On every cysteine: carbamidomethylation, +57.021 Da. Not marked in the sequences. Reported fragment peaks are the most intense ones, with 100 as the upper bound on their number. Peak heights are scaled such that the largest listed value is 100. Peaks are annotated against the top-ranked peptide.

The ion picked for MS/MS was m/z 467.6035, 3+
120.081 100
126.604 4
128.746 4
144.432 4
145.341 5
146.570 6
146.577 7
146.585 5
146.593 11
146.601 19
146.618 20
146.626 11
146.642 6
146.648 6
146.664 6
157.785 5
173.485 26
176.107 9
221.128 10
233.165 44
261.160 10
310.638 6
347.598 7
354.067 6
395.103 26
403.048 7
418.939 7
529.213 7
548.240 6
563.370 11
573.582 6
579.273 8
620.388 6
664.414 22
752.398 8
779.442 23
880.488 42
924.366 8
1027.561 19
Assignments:
563.370: y4
664.414: y5 +T
779.442: y6 +D
880.488: y7 +T
1027.561: y8 +F
261.160: b2 +FL
233.165: a2
120.081: F immonium
Best match: FLLFTDTFLRK
Probability correct: 99%
Molecular formula: C69H105N15O16
Calculated monoisotopic mass: 1399.7864 Da
Precursor mass error: +1.6 ppm
Matched intensity: 50%
Cleavages seen: 6 of 10
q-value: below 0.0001
Source protein: Endoribonuclease Dicer (DICER1, Q9UPY3)
Residues the ladder does not order: F1-L2, F8-K11

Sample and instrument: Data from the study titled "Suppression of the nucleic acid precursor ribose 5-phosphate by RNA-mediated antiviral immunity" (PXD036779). The origin of the sample is Homo sapiens. Experimental condition: strain: HEK293 (PKR suppressed); material: cells; time: 48 h after transfection; extract: GFP-Trap pull-down, tryptic digest. Peptides were generated by digestion with trypsin. Instrument | Orbitrap Fusion.